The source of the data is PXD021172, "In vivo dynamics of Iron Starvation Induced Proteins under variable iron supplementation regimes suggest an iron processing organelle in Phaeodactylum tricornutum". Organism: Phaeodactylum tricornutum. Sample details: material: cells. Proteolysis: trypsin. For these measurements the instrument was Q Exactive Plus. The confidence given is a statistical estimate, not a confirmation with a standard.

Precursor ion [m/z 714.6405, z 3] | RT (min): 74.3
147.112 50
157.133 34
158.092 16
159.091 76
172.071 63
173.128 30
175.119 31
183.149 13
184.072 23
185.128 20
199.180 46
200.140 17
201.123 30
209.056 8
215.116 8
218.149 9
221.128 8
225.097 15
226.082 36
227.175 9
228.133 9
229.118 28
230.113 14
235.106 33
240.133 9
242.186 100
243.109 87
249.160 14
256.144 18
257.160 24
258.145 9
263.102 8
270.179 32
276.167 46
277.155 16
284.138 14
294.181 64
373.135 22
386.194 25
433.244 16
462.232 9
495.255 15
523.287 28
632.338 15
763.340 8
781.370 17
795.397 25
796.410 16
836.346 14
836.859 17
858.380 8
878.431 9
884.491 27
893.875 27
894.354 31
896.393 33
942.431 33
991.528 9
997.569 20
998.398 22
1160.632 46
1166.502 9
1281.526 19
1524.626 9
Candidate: NGAIDFGWDTFDEETQFK plus a sodium ion in place of a proton (+21.982 Da), site not determined
Estimated probability: 90%
Interpreted peaks: 147.11 y1; 159.09 imm(W); 172.07 b2; 215.12 a3; 225.10 b3-H2O; 226.08 b3-NH3; 243.11 b3; 277.16 y2-NH3; 294.18 y2; 523.29 y4; 781.37 y6; 836.35 y13++; 896.39 y7; 998.40 b9; 1281.53 y10; 1524.63 y12